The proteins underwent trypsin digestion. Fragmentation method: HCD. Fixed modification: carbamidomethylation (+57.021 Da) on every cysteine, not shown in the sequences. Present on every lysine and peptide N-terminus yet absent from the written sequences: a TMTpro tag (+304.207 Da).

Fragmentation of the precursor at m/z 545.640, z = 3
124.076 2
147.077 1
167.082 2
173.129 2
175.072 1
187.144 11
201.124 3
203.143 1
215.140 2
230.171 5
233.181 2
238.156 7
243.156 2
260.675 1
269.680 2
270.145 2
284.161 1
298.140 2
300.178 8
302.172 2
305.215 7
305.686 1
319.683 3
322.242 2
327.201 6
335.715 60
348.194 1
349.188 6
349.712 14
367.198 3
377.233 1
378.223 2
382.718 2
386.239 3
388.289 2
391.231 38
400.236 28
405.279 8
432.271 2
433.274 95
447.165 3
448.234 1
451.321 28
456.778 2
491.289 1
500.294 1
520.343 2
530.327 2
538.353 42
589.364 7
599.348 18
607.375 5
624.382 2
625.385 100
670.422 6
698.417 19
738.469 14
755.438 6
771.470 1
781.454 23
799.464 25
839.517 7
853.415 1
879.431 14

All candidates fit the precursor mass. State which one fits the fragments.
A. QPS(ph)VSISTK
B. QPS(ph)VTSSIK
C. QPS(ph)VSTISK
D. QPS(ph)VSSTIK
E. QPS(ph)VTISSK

Candidate E: QPS(ph)VTISSK. Count of matched b and y ions: 4 for A, 5 for B, 6 for C, 4 for D and 8 for E.

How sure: very high
Peaks accounted for:
mz,ion
451.321,y_1 +K
538.353,y_2 +S
269.680,y_2²⁺
625.385,y_3 +S
738.469,y_4 +I
839.517,y_5 +T
433.274,b_1 +Q
530.327,b_2 +P
520.343,y_2-H2O
260.675,y_2-H2O²⁺
607.375,y_3-H2O
599.348,b_3-H3PO4
698.417,b_4-H3PO4
799.464,b_5-H3PO4
879.431,b_5-H2O
405.279,a_1
147.077,int SS-CO
173.129,int VT-CO
175.072,int SS
187.144,int TI-CO
201.124,int VT
215.140,int TI
284.161,int TIS-H2O
302.172,int TIS
305.215,cleaved tag